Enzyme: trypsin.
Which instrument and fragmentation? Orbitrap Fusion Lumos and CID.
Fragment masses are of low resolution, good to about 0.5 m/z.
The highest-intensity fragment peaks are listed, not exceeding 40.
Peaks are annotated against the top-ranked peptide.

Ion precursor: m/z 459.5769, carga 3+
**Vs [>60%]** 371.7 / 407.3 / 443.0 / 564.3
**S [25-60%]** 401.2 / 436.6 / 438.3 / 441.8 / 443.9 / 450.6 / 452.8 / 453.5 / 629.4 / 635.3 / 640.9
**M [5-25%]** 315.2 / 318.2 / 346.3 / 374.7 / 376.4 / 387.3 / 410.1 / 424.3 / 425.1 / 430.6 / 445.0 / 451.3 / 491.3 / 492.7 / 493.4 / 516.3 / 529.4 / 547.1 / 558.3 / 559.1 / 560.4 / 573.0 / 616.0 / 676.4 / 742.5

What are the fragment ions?
- 346.3: y3
- 493.4: y4
- 564.3: y5
- 635.3: y6
- 318.2: y6++
- 374.7: y7++
- 558.3: b4
- 629.4: b5
- 742.5: b6
- 371.7: b6++
- 407.3: b7++
- 443.0: b8++
- 516.3: b9++

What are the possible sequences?
[TMT6plex]-DAAAALAAM[Oxidation]NGR (0.99)

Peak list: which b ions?
b4, b5, b6, b7, b8 and b9.

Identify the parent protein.
Nucleolysin TIAR (TIAL1, Q01085), residues 60 to 71.

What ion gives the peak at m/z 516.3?
Assignment for m/z 516.3: b9++, i.e. the first 9 residues (DAAAALAAM), charge 2+.